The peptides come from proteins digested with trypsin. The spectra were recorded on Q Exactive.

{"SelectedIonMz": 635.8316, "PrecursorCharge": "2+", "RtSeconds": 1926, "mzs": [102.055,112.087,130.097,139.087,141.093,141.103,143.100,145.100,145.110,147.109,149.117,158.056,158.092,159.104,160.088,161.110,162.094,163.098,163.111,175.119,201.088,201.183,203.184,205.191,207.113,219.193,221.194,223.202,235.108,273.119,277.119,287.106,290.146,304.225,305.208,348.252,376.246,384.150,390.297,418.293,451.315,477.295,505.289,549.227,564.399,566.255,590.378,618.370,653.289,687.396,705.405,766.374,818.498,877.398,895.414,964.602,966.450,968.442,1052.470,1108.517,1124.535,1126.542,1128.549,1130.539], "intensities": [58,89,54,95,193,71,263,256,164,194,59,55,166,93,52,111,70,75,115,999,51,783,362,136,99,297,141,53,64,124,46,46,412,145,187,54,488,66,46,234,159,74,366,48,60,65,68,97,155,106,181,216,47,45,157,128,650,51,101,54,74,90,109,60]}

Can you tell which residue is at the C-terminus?
That is arginine (R).

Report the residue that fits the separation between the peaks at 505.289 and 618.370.
The gap is 113.081, which matches leucine or isoleucine (L/I), residue mass 113.084.

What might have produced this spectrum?
(+304.21)-AEISFEDR - 0.99

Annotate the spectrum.
Imm-E 102.055
Imm-R-NH3 112.087
y1-NH3 158.092
y1 175.119
y2-NH3 273.119
y2 290.146
a1 348.252
b1 376.246
a2 477.295
b2 505.289
y4-NH3 549.227
y4 566.255
a3 590.378
b3 618.370
y5 653.289
b4-H2O 687.396
b4 705.405
y6 766.374
y7-H2O 877.398
y7 895.414